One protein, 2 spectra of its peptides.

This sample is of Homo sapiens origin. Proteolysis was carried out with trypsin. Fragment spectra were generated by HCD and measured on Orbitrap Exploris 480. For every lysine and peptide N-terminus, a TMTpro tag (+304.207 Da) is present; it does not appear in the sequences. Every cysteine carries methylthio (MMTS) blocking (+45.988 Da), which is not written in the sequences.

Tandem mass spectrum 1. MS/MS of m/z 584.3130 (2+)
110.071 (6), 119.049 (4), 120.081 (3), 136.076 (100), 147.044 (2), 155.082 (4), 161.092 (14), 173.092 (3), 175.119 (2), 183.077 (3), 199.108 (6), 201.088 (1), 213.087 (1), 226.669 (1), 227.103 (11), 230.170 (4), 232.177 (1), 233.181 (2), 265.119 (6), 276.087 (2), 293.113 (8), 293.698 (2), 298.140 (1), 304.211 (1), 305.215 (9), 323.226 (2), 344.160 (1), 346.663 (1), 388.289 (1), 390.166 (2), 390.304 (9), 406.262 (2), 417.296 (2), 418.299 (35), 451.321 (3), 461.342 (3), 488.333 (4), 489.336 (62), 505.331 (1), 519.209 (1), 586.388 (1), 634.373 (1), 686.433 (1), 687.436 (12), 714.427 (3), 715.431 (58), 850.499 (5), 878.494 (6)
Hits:
* LAPEYEAA - 0.98
Identified fragments: 136.076: Y immonium, 161.092: y2, 173.092: int. EA-CO, 183.077: int. EA-H2O, 199.108: int. PE-CO, 201.088: int. EA, 227.103: int. PE, 265.119: int. EY-CO, 293.113: int. EY, 298.140: int. APE, 305.215: whole tag, 390.166: int. PEY, 390.304: a1, 418.299: b1, 461.342: a2, 489.336: b2, 519.209: int. PEYE, 586.388: b3, 687.436: a4, 715.431: b4, 850.499: a5, 878.494: b5

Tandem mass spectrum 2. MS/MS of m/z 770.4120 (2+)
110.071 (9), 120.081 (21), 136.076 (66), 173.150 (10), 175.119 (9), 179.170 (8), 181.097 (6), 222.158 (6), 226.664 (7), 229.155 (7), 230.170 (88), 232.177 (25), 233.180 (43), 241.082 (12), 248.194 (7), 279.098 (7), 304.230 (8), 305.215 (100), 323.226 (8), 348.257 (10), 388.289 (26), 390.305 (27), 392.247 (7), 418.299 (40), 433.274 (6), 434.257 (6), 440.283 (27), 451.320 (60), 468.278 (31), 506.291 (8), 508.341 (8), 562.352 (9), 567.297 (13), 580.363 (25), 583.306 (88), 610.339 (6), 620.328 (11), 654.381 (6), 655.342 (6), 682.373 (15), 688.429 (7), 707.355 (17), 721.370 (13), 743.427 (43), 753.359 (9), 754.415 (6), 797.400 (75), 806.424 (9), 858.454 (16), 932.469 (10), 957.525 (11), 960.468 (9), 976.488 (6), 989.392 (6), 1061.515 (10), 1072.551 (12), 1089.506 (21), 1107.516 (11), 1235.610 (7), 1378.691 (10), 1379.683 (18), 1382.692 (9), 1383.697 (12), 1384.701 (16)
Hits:
* YDVDYEK - 0.99
Identified fragments: 136.076: Y immonium, 279.098: int. DY, 305.215: whole tag, 440.283: a1, 451.320: y1, 468.278: b1, 562.352: y2-H2O, 580.363: y2, 583.306: b2, 654.381: a3, 682.373: b3, 743.427: y3, 797.400: b4, 858.454: y4, 932.469: a5, 957.525: y5, 960.468: b5, 1061.515: a6, 1072.551: y6, 1089.506: b6

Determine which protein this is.
Protein disulfide-isomerase A3 (PDIA3, P30101).

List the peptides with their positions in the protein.
LAPEYEAA (63-70), YDVDYEK (265-271).

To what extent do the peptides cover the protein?
15 of the 505 residues, or 3%.